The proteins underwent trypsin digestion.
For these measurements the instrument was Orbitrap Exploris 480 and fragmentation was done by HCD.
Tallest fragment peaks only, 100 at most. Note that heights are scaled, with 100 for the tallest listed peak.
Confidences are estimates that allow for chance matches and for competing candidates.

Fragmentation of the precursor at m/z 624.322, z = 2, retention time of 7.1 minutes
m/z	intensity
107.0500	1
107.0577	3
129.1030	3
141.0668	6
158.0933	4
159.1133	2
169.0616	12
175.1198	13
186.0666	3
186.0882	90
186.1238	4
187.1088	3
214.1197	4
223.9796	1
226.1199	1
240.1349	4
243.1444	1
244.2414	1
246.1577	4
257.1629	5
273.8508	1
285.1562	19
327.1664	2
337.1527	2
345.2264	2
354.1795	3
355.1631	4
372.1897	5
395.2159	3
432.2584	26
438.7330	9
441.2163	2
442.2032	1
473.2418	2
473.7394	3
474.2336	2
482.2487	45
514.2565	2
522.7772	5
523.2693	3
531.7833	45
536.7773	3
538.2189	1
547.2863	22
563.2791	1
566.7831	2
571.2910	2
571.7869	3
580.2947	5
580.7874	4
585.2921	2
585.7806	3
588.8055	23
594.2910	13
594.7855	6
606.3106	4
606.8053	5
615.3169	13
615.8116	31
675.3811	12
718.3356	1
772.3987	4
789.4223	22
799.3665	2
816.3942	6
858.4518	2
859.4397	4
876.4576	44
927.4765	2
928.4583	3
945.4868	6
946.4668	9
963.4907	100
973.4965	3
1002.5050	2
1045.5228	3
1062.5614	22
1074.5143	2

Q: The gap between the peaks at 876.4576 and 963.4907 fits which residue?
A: The residue matching the gap of 87.0331 is serine (S), residue mass 87.0320.

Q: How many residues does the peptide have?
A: 12 residues.

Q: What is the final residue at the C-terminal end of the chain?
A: R, arginine.

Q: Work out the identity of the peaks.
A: 175.1198 (y1 +R), 246.1577 (y2 +A), 345.2264 (y3 +V), 432.2584 (y4 +S), 547.2863 (y5 +D), 675.3811 (y6 +K), 789.4223 (y7 +N), 395.2159 (y7++), 876.4576 (y8 +S), 438.7330 (y8++), 963.4907 (y9 +S), 482.2487 (y9++), 1062.5614 (y10 +V), 531.7833 (y10++), 588.8055 (y11++ +N), 186.0882 (b2 +AN), 285.1562 (b3 +V), 372.1897 (b4 +S), 816.3942 (b8), 772.3987 (y7-NH3), 858.4518 (y8-H2O), 945.4868 (y9-H2O), 946.4668 (y9-NH3), 473.2418 (y9-H2O++), 473.7394 (y9-NH3++), 1045.5228 (y10-NH3), 522.7772 (y10-H2O++), 523.2693 (y10-NH3++), 580.2947 (y11-NH3++), 169.0616 (b2-NH3), 354.1795 (b4-H2O), 355.1631 (b4-NH3), 441.2163 (b5-H2O), 799.3665 (b8-NH3), 158.0933 (a2), 257.1629 (a3), 615.3169 (precursor-H2O++), 615.8116 (precursor-NH3++), 159.1133 (internal-VS-CO), 186.1238 (internal-NV-CO), 187.1088 (internal-VS), 214.1197 (internal-NV), 243.1444 (internal-NK)

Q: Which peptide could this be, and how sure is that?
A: ANVSSNKDSVAR (confidence 0.99)